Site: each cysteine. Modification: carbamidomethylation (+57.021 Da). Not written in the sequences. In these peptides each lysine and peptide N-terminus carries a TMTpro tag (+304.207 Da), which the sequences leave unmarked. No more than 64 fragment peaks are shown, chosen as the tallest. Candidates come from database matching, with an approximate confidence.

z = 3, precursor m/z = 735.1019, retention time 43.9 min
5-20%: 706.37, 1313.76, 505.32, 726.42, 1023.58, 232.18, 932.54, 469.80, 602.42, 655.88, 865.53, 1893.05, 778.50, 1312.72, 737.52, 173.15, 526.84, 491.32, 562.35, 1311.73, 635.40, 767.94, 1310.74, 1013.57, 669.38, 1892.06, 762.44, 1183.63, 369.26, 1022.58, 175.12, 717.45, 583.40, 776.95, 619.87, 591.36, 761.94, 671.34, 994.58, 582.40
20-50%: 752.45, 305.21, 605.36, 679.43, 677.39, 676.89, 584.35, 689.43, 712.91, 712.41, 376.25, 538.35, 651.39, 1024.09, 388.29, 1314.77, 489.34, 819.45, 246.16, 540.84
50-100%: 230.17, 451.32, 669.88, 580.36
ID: KSNAAEEITAEK
Est. probability: 90%
Modifications: only the fixed ones | Calculated mass: 2202.2677 Da | Error: +7.3 ppm | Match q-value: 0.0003 | Residues whose order the peaks leave open: S2-N3
Peak identities: 305.21 tag ion, 369.26 b1++, 451.32 y1+, 469.80 b3++, 505.32 b4++, 540.84 b5++, 562.35 y2-H2O+, 580.36 y2+, 605.36 b6++, 669.88 b7++, 726.42 b8++, 737.52 b1+, 752.45 y4+, 767.94 b9-H2O++, 776.95 b9++, 865.53 y5+, 994.58 y6+

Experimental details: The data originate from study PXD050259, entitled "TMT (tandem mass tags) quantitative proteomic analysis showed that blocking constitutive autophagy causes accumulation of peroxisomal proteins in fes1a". Derived from Arabidopsis thaliana. The study asks how autophagy contributes to acquired thermotolerance in Arabidopsis lacking the HSP70 co-chaperone FES1a. atg7 and atg7 fes1a seedlings were heat-acclimated, exposed to lethal heat stress and allowed to recover for 24 h, with unstressed seedlings as controls, in three biological replicates. Proteomes were compared by TMT quantitative proteomics. Nine-day-old seedlings were lysed in SDT buffer, digested with trypsin by FASP, and 100 µg peptides per sample were TMT-labelled. The pooled peptides were fractionated and analysed by LC-MS/MS on a Q Exactive HF. Experimental condition: material: seedlings; medium: MS solid medium. Cleavage enzyme: trypsin. The instrument was Q Exactive HF, and the fragmentation method was HCD.